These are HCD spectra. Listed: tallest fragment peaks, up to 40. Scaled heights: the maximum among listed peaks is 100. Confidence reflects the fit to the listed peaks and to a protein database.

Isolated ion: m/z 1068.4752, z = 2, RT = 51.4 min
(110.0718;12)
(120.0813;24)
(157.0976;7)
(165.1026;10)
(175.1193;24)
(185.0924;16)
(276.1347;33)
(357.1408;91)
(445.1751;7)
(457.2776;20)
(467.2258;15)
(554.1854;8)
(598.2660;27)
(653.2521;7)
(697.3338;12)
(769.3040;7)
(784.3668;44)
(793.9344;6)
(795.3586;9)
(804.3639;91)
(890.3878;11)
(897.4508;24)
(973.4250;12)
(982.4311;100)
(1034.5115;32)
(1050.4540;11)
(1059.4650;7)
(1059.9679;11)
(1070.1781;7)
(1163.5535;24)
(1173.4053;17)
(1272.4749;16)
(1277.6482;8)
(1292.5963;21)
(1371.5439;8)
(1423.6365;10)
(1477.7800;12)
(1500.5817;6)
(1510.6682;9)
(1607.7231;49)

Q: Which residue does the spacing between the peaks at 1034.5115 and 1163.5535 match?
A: A residue mass of 129.0426, that of glutamate (E), matches the observed gap of 129.0420.

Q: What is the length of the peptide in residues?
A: The peptide is 19 residues long.

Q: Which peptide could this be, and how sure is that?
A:
- ATPSGDPSMEEHLSVMYER, probability 99%

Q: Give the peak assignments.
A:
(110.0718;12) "imm(H)"
(120.0813;24) "unknown"
(157.0976;7) "internal PS-CO"
(165.1026;10) "unknown"
(175.1193;24) "y1"
(185.0924;16) "internal PS"
(276.1347;33) "unknown"
(357.1408;91) "internal PSGD"
(445.1751;7) "internal PSME"
(457.2776;20) "unknown"
(467.2258;15) "y3"
(554.1854;8) "unknown"
(598.2660;27) "y4"
(653.2521;7) "unknown"
(697.3338;12) "y5"
(769.3040;7) "unknown"
(784.3668;44) "y6"
(793.9344;6) "unknown"
(795.3586;9) "y13-H2O 2+"
(804.3639;91) "y13 2+"
(890.3878;11) "y15 2+"
(897.4508;24) "y7"
(973.4250;12) "y17-H2O 2+"
(982.4311;100) "y17 2+"
(1034.5115;32) "y8"
(1050.4540;11) "unknown"
(1059.4650;7) "p-H2O 2+"
(1059.9679;11) "p-NH3 2+"
(1070.1781;7) "unknown"
(1163.5535;24) "y9"
(1173.4053;17) "unknown"
(1272.4749;16) "unknown"
(1277.6482;8) "unknown"
(1292.5963;21) "y10"
(1371.5439;8) "unknown"
(1423.6365;10) "y11"
(1477.7800;12) "unknown"
(1500.5817;6) "unknown"
(1510.6682;9) "y12"
(1607.7231;49) "y13"

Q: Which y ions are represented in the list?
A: y1, y3, y4, y5, y6, y7, y8, y9, y10, y11, y12, y13, y15 and y17.

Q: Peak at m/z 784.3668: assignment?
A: That's y6 at m/z 784.3668, in other words the last 6 residues (SVMYER), charge 1+.

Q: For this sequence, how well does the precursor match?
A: Since the calculated m/z is 1068.4723, the error works out to +2.8 ppm.